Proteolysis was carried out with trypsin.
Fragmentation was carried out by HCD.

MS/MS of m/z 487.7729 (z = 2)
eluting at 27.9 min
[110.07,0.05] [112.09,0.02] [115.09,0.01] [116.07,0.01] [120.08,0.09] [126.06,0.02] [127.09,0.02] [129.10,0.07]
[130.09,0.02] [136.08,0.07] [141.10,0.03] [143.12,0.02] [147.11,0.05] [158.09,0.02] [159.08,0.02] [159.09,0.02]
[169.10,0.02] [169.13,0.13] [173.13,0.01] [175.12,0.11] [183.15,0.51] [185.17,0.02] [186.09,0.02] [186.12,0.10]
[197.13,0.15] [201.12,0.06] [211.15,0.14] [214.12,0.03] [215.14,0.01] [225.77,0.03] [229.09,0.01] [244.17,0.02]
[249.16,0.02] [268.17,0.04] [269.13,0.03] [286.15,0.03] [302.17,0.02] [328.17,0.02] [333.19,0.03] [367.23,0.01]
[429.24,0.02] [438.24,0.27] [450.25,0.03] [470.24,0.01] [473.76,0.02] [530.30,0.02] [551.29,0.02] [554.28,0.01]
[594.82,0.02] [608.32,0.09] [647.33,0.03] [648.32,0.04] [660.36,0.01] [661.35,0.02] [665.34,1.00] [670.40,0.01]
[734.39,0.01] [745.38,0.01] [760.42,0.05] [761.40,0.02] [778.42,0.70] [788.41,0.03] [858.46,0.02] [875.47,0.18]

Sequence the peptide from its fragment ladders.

The 2+ precursor ion, m/z 487.7729, has neutral mass 973.531 Da.

y series, C-terminal residue first, counted from water plus a proton (19.018):
y1 175.12: +156.10 = R
y3 450.25: +275.13 = possibly F + Q, or K + M(+15.99) (order not shown)
y4 551.29: +101.04 = T
y5 608.32: +57.03 = G
y6 665.34: +57.02 = G
y7 778.42: +113.08 = L/I
y8 875.47: +97.05 = P
Last y ion to MH+: 99.07 = V

b ions read from the N-terminal end; the starting point is a proton (1.007):
b2 197.13: +196.12 = possibly P + V (order not shown)
b4 367.23: +170.10 = possibly A + V, or G + L/I (order not shown)

Partial sequence: VPLGGT(275.13 Da)R. Mass does not tell L from I, so L stands for either.

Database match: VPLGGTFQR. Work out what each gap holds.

275.13 = FQ (calculated 275.127)
Total: 973.535 Da calculated, 973.531 Da from the precursor.

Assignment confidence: near certain
Assigned peaks: 112.09 imm R-NH3, 120.08 imm F, 158.09 y1-NH3, 159.08 internal-GT, 169.13 a2, 175.12 y1, 183.15 internal-PL-CO, 197.13 b2, 211.15 internal-PL, 268.17 internal-PLG, 286.15 y2-NH3, 367.23 b4, 429.24 y8-H2O++, 438.24 y8++, 450.25 y3, 551.29 y4, 608.32 y5, 647.33 y6-H2O, 648.32 y6-NH3, 665.34 y6, 760.42 y7-H2O, 778.42 y7, 875.47 y8